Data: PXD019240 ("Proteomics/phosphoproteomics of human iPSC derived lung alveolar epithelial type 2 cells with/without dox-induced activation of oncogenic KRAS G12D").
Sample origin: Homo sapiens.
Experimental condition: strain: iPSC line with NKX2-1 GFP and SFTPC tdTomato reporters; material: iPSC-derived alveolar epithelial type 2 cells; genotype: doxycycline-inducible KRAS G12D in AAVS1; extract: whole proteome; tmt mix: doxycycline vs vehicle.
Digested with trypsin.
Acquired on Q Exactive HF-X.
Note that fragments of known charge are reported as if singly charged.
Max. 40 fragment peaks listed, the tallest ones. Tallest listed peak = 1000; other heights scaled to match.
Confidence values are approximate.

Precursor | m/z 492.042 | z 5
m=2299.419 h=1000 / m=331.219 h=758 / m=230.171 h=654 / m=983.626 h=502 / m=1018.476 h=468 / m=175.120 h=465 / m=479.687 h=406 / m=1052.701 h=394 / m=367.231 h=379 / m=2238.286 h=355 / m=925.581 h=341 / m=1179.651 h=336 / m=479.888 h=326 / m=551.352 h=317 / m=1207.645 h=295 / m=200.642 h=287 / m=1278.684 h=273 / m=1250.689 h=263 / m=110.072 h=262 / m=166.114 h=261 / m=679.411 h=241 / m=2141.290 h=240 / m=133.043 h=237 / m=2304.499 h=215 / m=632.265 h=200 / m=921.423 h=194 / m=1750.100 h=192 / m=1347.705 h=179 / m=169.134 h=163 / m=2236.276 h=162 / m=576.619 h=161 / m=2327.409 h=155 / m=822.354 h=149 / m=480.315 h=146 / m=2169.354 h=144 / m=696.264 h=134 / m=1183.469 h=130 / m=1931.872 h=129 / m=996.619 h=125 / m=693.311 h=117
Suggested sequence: [+229.1629]-TPPHERPYAC[+57.0215]PVESC[+57.0215]DRR - near certain
Modifications: a TMT 6/10/11-plex tag on the N-terminus, carbamidomethylation on C10 and carbamidomethylation on C15
Theoretical neutral mass: 2455.1688 Da
Matched intensity: 41%
Cleavages seen: 10 of 17
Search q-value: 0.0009
Protein match: Early growth response protein 1 (EGR1, P18146)
Measured neutral mass: 2455.174 Da
Order not fixed by the main ion series: H4-Y8, S14-D16
Fragment annotation:
175.12,y1 +R
166.11,y2²⁺ +R
693.31,y5 +SC[+57.0215]D
822.35,y6 +E
921.42,y7 +V
1018.48,y8 +P
1931.87,y15
331.22,b1 +[+229.1629]-T
1207.65,b8
1278.68,b9 +A
1179.65,a8
1250.69,a9
110.07,imm. H
133.04,imm. C(cam)
230.17,tag ion